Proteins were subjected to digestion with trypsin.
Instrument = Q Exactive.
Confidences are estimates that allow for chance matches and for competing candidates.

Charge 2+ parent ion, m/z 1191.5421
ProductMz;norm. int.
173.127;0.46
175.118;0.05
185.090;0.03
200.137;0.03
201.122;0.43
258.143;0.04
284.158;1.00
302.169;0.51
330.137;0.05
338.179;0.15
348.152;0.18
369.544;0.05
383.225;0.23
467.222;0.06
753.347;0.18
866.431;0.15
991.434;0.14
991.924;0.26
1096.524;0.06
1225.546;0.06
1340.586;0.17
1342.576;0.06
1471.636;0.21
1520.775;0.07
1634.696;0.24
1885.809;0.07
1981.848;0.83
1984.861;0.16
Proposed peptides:
- TVTVPSYYMDETEITNAEYR (99%)
Mods: none
Chemical formula: C104H156N24O38S
Calculated mass: 2381.0733 Da
Mass error: -1.5 ppm
Explained intensity: 87%
Precursor neutral mass: 2381.070 Da
Order not shown by the fragments: T1-V2, P5-Y7, T12-E13, T15-A17
Peak annotations: 284.158 -> b(3)-H2O+, 1981.848 -> y(16)+, 302.169 -> b(3)+, 173.127 -> a(2)+, 201.122 -> b(2)+, 1634.696 -> y(13)+, 383.225 -> b(4)-H2O+, 1471.636 -> y(12)+, 753.347 -> y(6)+, 348.152 -> internal PSY, 1340.586 -> y(11)+, 866.431 -> y(7)+, 338.179 -> y(2)+, 991.434 -> y(16)++, 1225.546 -> y(10)+, 1096.524 -> y(9)+, 467.222 -> y(3)+, 175.118 -> y(1)+, 185.090 -> internal PS